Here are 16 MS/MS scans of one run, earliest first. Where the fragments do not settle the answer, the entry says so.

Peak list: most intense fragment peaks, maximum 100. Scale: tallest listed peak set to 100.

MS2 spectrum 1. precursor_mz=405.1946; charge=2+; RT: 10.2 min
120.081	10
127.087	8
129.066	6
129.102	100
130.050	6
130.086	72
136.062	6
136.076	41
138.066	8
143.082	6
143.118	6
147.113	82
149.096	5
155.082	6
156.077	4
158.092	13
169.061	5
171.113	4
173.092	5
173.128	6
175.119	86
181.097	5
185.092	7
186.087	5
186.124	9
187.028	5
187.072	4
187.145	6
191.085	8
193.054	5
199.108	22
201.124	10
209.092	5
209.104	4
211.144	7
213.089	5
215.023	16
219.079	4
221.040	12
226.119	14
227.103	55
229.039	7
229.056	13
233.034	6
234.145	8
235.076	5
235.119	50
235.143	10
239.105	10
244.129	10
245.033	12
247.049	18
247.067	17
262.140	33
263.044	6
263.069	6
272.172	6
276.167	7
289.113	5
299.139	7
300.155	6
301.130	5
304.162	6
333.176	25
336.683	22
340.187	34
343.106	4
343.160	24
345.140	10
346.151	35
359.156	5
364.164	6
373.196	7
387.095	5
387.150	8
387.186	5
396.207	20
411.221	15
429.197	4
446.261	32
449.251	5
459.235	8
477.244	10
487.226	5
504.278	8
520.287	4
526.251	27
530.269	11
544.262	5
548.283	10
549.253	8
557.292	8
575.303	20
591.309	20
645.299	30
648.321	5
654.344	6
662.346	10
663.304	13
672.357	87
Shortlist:
- M(ox)ASSIER, probability 75%
- something unlisted, probability 25%
Observed mass: 808.375 Da
Annotated peaks:
175.119	y1
591.309	y5
158.092	y1-NH3
662.346	y6
244.129	y4-NH3++
191.085	a2
504.278	y4
373.196	precursor-CH4SO++
155.082	b2-CH4SO
304.162	y2
219.079	b2

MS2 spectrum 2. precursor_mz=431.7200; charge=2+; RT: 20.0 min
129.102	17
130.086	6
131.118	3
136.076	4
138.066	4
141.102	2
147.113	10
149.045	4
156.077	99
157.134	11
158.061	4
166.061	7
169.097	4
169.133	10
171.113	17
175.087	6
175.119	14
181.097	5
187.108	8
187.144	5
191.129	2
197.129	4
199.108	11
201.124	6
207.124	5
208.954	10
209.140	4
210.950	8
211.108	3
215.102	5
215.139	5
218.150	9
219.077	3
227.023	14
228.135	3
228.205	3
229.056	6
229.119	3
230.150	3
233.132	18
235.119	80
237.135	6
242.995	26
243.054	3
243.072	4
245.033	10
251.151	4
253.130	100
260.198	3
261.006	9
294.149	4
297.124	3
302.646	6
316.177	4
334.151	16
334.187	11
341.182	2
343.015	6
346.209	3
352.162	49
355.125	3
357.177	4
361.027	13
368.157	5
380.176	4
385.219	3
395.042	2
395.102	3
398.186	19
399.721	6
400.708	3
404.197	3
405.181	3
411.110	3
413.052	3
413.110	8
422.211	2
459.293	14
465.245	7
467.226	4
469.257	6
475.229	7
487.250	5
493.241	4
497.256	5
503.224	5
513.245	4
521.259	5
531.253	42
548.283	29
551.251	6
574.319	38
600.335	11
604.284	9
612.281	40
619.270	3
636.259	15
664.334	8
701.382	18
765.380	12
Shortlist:
- PTIEQM(ox)K, probability 90%
Mods: oxidation on M6; Mass error: -1.3 ppm; Observed mass: 861.425 Da; Order not shown by the fragments: none
Annotated peaks:
701.382	y6-CH4SO
129.102	y1-H2O
171.113	a2
765.380	y6
600.335	y5-CH4SO
199.108	b2
147.113	y1
664.334	y5
399.721	precursor-CH4SO++
551.251	y4
130.086	y1-NH3
487.250	y4-CH4SO
181.097	b2-H2O
294.149	y2
230.150	y2-CH4SO
404.197	y3-H2O
405.181	y3-NH3
422.211	y3

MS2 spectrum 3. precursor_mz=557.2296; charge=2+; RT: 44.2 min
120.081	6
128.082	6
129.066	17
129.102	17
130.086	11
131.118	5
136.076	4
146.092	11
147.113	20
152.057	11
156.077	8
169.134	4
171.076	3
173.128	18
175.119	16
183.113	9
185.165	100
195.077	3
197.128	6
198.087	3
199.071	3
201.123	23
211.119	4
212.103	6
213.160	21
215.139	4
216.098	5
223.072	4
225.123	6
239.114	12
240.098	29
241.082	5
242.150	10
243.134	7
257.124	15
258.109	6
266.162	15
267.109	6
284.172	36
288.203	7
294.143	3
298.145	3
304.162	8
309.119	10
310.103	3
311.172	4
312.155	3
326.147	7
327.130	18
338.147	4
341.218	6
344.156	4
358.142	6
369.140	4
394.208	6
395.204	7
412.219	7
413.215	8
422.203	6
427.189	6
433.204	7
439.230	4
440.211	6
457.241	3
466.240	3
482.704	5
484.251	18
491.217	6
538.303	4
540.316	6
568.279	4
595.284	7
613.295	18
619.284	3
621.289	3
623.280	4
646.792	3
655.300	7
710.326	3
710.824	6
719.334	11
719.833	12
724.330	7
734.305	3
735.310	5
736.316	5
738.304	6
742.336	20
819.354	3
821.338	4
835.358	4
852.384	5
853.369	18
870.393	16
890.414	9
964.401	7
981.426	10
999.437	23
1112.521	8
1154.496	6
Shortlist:
- EVM(ox)DW(kyn)EER, probability 40%
- something unlisted, probability 60%
Observed mass: 1112.445 Da
Annotated peaks:
201.123	a2
175.119	y1
304.162	y2
433.204	y3
738.304	y5
358.142	b3-H2O
821.338	y6-CH4SO
623.280	y4
312.155	b3-CH4SO

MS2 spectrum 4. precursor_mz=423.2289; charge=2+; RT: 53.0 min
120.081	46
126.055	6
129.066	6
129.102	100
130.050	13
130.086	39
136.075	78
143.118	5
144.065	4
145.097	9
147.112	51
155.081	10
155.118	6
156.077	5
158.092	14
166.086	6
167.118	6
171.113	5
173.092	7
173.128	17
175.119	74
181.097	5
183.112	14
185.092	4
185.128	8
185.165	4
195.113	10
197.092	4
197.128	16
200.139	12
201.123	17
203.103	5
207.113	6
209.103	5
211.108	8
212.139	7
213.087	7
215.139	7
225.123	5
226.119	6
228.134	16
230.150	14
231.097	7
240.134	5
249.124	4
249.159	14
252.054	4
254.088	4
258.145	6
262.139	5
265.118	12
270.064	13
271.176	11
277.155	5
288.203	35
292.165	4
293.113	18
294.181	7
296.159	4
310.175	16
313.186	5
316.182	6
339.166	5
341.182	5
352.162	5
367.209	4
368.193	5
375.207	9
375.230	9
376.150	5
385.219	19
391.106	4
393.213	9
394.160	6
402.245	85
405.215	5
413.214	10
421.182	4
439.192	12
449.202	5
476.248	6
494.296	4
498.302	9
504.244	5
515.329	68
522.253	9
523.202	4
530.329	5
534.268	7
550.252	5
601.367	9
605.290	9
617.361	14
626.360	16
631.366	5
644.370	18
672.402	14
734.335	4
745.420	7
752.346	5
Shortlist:
- (ac)-TAHSLFK, probability 65%
- something unlisted, probability 35%
Observed mass: 844.443 Da
Annotated peaks:
129.102	y1-H2O
147.112	y1
120.081	imm(F)
130.086	y1-NH3
439.192	b4
534.268	b5-H2O
294.181	y2
316.182	y5++
352.162	b3
277.155	y2-NH3
421.182	b4-H2O
144.065	b1
494.296	y4
197.092	b2-H2O

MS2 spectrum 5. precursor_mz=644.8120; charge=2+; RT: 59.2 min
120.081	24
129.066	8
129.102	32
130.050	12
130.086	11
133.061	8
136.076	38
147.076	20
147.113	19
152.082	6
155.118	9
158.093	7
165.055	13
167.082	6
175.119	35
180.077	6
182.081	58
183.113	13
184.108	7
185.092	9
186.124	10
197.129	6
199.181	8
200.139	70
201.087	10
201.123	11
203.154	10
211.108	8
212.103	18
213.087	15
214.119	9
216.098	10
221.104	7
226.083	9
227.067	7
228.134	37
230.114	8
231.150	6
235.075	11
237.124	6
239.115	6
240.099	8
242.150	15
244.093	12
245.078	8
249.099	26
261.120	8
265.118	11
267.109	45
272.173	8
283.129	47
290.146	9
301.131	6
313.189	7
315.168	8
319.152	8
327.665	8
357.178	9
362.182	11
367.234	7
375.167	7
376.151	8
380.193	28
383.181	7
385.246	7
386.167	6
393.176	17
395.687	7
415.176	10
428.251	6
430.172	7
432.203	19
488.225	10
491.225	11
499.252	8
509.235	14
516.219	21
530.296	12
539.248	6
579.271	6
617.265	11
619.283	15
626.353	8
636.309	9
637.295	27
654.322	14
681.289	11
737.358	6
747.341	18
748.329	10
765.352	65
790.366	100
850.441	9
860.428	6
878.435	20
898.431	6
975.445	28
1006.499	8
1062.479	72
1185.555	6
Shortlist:
- EHIEQQIQTY, probability 99%
Mods: none; Mass error: -0.1 ppm; Observed mass: 1287.609 Da; Order not shown by the fragments: E1-H2
Annotated peaks:
765.352	b6
182.081	y1
283.129	y2
267.109	b2
136.076	imm(Y)
380.193	b3
637.295	b5
249.099	b2-H2O
878.435	b7
747.341	b6-H2O
393.176	y3-H2O
619.283	b5-H2O
509.235	b4
362.182	b3-H2O
491.225	b4-H2O
265.118	y2-H2O
748.329	b6-NH3
850.441	a7
1006.499	b8
499.252	int IEQQ
319.152	b5++
383.181	b6++
239.115	a2
737.358	a6
386.167	int EQQ
860.428	b7-H2O

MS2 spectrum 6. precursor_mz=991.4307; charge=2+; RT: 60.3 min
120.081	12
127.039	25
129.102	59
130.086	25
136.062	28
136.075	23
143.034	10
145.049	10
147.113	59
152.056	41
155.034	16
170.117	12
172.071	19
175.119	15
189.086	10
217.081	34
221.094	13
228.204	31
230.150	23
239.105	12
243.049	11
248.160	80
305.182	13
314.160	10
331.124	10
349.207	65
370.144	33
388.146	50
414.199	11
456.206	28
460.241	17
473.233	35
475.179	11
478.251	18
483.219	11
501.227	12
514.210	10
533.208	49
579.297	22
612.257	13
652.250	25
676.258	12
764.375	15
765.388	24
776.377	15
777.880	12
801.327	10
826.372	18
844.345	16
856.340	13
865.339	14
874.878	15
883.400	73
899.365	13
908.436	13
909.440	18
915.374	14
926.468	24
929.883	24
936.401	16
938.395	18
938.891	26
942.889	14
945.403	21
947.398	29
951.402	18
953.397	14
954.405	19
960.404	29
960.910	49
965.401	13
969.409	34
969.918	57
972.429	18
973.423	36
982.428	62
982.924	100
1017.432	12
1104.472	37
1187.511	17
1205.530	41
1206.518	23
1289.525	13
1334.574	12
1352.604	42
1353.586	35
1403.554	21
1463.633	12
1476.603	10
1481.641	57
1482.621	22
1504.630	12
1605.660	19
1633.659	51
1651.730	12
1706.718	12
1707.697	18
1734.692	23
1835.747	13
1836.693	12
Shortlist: unknown
Observed mass: 1980.847 Da

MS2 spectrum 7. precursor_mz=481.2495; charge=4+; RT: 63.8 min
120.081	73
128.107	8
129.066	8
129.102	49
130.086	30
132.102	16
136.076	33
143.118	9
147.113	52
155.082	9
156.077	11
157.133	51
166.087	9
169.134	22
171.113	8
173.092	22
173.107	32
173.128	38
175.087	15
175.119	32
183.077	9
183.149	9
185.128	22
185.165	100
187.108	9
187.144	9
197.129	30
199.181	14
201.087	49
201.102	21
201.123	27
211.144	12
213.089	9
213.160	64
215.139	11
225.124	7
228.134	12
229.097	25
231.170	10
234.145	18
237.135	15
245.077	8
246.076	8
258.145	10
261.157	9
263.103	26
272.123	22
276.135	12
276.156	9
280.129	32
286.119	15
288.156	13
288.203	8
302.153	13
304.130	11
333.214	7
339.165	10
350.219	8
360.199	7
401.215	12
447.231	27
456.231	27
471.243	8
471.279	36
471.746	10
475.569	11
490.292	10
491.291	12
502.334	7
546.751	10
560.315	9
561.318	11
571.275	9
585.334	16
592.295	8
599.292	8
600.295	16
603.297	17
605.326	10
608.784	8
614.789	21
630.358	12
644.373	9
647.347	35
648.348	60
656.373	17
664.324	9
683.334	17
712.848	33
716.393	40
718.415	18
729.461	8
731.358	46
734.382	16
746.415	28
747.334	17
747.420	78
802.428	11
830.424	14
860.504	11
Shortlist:
- LAEALPVSHGAHFSGDVSK, probability 95%
Mods: none; Mass error: -0.2 ppm; Observed mass: 1920.969 Da; Order not shown by the fragments: L1-A2, E3-L5, H9-F13, S14-D16
Annotated peaks:
120.081	imm(F)
147.113	y1
157.133	a2
129.102	y1-H2O
712.848	y14++
130.086	y1-NH3
185.128	b2
614.789	y12++
234.145	y2
475.569	y14+++
571.275	y11++
664.324	y13++
592.295	y6
333.214	y3

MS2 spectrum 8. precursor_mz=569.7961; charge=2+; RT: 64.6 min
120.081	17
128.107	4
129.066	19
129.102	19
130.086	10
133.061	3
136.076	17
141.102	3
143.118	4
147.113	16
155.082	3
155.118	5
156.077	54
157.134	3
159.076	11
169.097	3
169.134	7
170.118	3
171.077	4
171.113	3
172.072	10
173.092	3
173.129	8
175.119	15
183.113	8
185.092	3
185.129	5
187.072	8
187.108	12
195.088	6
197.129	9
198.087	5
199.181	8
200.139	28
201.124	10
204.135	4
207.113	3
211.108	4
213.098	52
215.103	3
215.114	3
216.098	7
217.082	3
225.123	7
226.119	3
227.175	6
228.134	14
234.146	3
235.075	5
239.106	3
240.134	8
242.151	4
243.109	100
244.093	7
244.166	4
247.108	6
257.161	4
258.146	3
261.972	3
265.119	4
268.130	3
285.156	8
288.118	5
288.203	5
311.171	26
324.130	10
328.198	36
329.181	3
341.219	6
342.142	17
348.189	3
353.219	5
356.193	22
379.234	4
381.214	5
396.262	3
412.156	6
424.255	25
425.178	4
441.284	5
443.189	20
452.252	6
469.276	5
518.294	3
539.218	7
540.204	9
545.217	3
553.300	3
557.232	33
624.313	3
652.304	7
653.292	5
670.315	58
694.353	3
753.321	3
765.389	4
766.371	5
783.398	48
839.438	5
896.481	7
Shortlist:
- AGNILLNTEGH, probability 99%
Mods: none; Mass error: -0.2 ppm; Observed mass: 1137.578 Da; Order not shown by the fragments: A1-G2
Annotated peaks:
243.109	b3
670.315	y6
156.077	y1
213.098	y2
783.398	y7
328.198	a4
557.232	y5
200.139	int NI-CO
311.171	int LNT-H2O
356.193	b4
443.189	y4
129.066	b2
342.142	y3
228.134	int NI
159.076	int EG-CO
324.130	y3-H2O
172.072	int GN
540.204	y5-NH3
199.181	int IL-CO
187.072	int EG
285.156	int GNI
539.218	y5-H2O
896.481	y8
652.304	y6-H2O
216.098	int NT
227.175	int IL
452.252	b5-NH3
195.088	y2-H2O
341.219	int NIL
441.284	a5
198.087	int NT-H2O
469.276	b5
766.371	y7-NH3
288.118	int TEG
653.292	y6-NH3
765.389	y7-H2O
425.178	y4-H2O
329.181	int LNT
215.114	a3

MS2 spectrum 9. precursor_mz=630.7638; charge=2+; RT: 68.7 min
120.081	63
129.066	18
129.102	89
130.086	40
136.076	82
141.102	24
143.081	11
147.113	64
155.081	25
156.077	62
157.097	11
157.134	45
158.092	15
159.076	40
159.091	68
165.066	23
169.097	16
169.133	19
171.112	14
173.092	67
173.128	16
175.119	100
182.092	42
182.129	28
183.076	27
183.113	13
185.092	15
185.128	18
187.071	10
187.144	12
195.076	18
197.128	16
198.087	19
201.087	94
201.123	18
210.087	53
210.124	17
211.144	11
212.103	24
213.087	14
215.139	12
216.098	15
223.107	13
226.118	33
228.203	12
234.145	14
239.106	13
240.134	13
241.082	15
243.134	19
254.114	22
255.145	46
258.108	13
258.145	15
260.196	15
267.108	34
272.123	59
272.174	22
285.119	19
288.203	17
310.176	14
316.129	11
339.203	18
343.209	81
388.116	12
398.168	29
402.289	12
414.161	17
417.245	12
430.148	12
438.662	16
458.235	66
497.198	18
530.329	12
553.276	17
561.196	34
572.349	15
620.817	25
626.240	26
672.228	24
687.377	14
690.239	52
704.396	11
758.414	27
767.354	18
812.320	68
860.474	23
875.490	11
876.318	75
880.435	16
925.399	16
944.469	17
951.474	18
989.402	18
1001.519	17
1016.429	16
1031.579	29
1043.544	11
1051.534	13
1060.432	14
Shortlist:
- EAALWEM(ox)EEH, probability 99%
Mods: oxidation on M7; Mass error: +0.2 ppm; Observed mass: 1259.513 Da; Order not shown by the fragments: E1-A2
Annotated peaks:
201.087	b2
876.318	y6
812.320	y6-CH4SO
159.091	imm(W)
173.092	a2
156.077	y1
272.123	b3
690.239	y5
561.196	y4
267.108	y2-H2O
183.076	b2-H2O
626.240	y5-CH4SO
672.228	y5-H2O
254.114	b3-H2O
285.119	y2
497.198	y4-CH4SO
989.402	y7
414.161	y3
553.276	b5-H2O
925.399	y7-CH4SO
438.662	y6++
1060.432	y8

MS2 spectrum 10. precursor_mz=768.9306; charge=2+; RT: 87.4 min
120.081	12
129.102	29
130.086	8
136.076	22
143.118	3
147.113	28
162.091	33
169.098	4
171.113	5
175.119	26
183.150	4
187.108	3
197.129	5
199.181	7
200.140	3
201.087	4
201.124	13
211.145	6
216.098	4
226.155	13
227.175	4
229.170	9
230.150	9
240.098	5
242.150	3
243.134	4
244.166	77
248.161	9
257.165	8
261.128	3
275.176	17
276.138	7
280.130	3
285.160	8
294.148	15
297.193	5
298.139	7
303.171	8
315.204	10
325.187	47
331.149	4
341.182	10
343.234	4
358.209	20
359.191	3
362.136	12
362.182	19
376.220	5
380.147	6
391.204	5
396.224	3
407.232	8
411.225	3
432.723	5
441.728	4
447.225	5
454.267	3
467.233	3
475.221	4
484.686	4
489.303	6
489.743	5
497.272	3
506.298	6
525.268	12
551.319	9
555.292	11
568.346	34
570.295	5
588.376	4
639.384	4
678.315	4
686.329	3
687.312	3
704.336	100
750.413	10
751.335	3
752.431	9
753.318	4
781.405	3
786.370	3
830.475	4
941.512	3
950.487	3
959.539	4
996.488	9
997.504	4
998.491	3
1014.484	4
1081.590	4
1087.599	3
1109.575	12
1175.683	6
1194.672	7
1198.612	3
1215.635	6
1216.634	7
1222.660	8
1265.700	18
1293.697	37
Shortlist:
- (ac)-YRPPPQTNLLAPK, probability 75%
- something unlisted, probability 25%
Observed mass: 1535.847 Da
Annotated peaks:
244.166	y2
1293.697	b11
129.102	y1-H2O
147.113	y1
136.076	imm(Y)
362.182	b2
1265.700	a11
226.155	y2-H2O
1109.575	b9
555.292	b9++
315.204	y3
996.488	b8
130.086	y1-NH3
1222.660	b10
1194.672	a10
1175.683	y11
391.204	b6++
489.743	b8-H2O++
297.193	y3-H2O
432.723	b7-H2O++
441.728	b7++
781.405	b6

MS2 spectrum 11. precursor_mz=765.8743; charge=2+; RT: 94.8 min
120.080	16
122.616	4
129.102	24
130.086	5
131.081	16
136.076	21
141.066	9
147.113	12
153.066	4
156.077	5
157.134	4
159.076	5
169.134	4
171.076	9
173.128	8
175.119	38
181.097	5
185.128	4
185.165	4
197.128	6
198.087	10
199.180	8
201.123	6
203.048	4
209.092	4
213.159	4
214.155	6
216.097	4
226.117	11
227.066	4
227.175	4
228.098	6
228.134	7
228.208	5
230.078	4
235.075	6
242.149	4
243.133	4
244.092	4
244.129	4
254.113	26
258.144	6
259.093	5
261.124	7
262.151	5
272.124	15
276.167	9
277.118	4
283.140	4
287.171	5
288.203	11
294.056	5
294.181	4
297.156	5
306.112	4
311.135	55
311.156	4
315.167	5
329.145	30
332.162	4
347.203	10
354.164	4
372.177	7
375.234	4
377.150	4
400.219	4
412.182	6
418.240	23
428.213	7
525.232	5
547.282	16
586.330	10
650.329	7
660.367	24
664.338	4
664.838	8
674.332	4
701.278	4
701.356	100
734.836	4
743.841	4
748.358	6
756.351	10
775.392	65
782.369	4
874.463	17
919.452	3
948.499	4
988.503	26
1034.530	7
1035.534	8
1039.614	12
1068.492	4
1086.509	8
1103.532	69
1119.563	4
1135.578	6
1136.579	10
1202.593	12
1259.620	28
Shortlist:
- (ac)-AGTGVDNVDLEAATR, probability 85%
- something unlisted, probability 15%
Mods: acetylation on the N-terminus; Mass error: +1.2 ppm; Observed mass: 1529.734 Da; Order not shown by the fragments: A1-G2
Annotated peaks:
1103.532	y10
775.392	y7
311.135	b4-H2O
175.119	y1
329.145	b4
1259.620	y12
254.113	b3-H2O
988.503	y9
660.367	y6
418.240	y4
874.463	y8
547.282	y5
131.081	int GT-CO
272.124	b3
1202.593	y11
198.087	int GTG-H2O
756.351	b8
347.203	y3
171.076	b2
276.167	y2
141.066	int GT-H2O
1086.509	y10-NH3
428.213	b5
258.144	int TGV
159.076	int GT
525.232	b6-H2O
315.167	int GTGV
244.129	a3
230.078	int DN
216.097	int GTG
400.219	a5
243.133	int LE
153.066	b2-H2O

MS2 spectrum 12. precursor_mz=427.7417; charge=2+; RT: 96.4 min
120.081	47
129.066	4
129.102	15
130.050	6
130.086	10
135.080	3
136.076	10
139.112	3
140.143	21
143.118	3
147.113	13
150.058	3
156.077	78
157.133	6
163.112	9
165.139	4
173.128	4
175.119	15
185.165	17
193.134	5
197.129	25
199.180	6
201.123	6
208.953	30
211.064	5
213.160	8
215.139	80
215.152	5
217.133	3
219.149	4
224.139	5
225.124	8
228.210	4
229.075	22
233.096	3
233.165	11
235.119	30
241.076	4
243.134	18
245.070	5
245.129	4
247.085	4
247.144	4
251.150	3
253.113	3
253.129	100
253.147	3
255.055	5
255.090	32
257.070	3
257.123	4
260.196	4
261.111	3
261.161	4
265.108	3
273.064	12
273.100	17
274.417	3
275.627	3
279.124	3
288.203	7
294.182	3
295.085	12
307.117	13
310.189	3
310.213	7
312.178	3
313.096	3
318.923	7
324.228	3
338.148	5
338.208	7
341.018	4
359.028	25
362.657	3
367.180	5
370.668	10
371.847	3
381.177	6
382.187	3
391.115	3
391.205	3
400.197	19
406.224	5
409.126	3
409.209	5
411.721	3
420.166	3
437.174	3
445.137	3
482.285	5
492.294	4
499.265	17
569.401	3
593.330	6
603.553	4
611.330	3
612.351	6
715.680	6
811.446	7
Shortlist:
- ELIVFPH, probability 98%
Mods: none; Mass error: -1.1 ppm; Observed mass: 853.469 Da; Order not shown by the fragments: E1-L2
Annotated peaks:
253.129	y2
215.139	a2
156.077	y1
120.081	imm(F)
235.119	y2-H2O
400.197	y3
243.134	b2
499.265	y4
225.124	b2-H2O
338.208	b3-H2O
612.351	y5
382.187	y3-H2O

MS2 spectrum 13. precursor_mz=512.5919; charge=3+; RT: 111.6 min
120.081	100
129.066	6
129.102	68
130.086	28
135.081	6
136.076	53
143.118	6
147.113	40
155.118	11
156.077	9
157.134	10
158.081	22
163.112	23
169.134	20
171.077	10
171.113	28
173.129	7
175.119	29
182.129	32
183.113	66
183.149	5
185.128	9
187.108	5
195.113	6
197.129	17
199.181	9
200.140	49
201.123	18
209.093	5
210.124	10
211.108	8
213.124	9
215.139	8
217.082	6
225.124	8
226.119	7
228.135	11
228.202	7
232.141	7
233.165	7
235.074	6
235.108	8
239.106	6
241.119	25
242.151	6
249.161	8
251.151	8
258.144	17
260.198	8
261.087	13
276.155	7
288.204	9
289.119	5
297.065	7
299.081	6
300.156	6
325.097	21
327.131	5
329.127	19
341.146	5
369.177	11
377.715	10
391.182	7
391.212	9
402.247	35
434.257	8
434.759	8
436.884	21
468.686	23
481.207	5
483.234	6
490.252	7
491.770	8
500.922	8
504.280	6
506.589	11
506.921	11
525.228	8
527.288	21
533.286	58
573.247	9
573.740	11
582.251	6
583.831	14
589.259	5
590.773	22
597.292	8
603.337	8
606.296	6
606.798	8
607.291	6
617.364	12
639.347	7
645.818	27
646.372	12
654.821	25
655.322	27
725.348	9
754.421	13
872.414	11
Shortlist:
- QVPVESDLQEIIK plus a calcium ion in place of two protons (+37.947 Da), site not determined, probability 40%
- something unlisted, probability 60%
Observed mass: 1534.754 Da
Annotated peaks:
129.102	y1-H2O
200.140	a2
147.113	y1
130.086	y1-NH3
645.818	y11-H2O++
655.322	y11++ iso1
654.821	y11++
436.884	y11+++
506.921	precursor-NH3+++
228.135	b2
506.589	precursor-H2O+++
210.124	b2-H2O
391.212	y6++
211.108	b2-NH3
260.198	y2
606.798	y10++ iso1
597.292	y10-H2O++
606.296	y10++
483.234	y8-H2O++

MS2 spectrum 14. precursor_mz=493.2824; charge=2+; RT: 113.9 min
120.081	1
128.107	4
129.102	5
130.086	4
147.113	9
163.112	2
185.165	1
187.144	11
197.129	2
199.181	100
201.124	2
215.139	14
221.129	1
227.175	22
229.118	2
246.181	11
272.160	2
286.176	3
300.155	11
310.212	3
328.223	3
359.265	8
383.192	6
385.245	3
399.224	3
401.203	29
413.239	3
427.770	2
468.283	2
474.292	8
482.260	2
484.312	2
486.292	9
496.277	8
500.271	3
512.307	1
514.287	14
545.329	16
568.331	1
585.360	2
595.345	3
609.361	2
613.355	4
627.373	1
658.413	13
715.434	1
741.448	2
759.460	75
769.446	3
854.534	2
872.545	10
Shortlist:
- (ac)-IEAQELLK, probability 40%
- something unlisted, probability 60%
Observed mass: 984.550 Da
Annotated peaks:
147.113	y1
129.102	y1-H2O
130.086	y1-NH3
613.355	y5-NH3
128.107	a1
484.312	y4-H2O

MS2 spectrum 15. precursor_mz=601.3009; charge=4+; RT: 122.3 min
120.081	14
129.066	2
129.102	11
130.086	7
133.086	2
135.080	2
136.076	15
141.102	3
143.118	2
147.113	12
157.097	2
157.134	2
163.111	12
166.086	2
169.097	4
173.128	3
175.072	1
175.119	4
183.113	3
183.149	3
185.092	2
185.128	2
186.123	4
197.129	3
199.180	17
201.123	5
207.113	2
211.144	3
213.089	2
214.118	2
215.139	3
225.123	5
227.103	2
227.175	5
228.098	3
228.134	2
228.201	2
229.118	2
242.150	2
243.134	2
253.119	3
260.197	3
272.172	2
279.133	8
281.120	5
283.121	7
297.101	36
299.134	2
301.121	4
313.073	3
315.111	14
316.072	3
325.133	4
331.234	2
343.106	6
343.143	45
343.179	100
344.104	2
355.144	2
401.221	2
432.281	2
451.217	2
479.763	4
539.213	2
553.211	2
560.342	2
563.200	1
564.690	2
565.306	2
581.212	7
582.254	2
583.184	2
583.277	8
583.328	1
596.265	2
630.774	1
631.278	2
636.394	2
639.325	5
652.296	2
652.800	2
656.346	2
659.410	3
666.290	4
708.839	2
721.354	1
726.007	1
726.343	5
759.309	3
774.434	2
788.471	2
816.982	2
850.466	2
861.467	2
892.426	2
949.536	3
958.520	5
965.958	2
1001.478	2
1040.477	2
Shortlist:
- LLSSAFDEVYPALPSDVQTAIK with a calcium ion in place of two protons (+37.947 Da) (unlocalised), probability 75%
- something unlisted, probability 25%
Observed mass: 2401.174 Da
Annotated peaks:
199.180	a2
136.076	imm(Y)
120.081	imm(F)
147.113	y1
129.102	y1-H2O
130.086	y1-NH3
958.520	y9
227.175	b2
479.763	y9++
260.197	y2
659.410	y6
965.958	y17++
892.426	y16++
331.234	y3
560.342	y5
432.281	y4
1001.478	y18++
861.467	y8
774.434	y7

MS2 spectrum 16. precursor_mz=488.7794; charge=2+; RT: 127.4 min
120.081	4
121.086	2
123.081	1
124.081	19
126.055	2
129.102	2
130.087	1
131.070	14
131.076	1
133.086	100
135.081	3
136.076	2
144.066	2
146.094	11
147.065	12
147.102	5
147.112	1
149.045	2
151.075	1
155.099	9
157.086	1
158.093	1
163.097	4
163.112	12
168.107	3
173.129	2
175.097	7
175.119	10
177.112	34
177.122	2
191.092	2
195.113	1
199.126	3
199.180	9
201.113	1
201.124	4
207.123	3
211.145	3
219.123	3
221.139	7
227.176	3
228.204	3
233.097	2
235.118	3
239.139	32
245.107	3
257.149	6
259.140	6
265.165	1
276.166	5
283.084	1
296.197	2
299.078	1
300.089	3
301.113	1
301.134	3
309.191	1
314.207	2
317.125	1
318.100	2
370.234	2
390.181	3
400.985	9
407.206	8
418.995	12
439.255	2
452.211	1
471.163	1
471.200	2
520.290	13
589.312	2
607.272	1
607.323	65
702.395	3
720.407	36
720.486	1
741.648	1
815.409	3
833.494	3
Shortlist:
- (ac)-TILSLMTR, probability 90%
Mods: acetylation on the N-terminus; Mass error: +2.0 ppm; Observed mass: 975.544 Da; Order not shown by the fragments: none
Annotated peaks:
607.323	y5
720.407	y6
239.139	b2-H2O
520.290	y4
175.119	y1
407.206	y3
257.149	b2
259.140	y2-NH3
276.166	y2
390.181	y3-NH3
702.395	y6-H2O
833.494	y7
296.197	int ILS-H2O
439.255	b4-H2O
144.066	b1
589.312	y5-H2O
314.207	int ILS
370.234	b3
158.093	y1-NH3

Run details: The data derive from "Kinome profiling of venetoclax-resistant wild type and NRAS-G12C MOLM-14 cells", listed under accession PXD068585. Biological source: Homo sapiens. Sample details: strain: MOLM-14; material: cells; genotype: NRAS G12C; extract: multiplexed kinase inhibitor bead enrichment. enzyme=trypsin. Instrument: Q Exactive HF (fragmentation by HCD).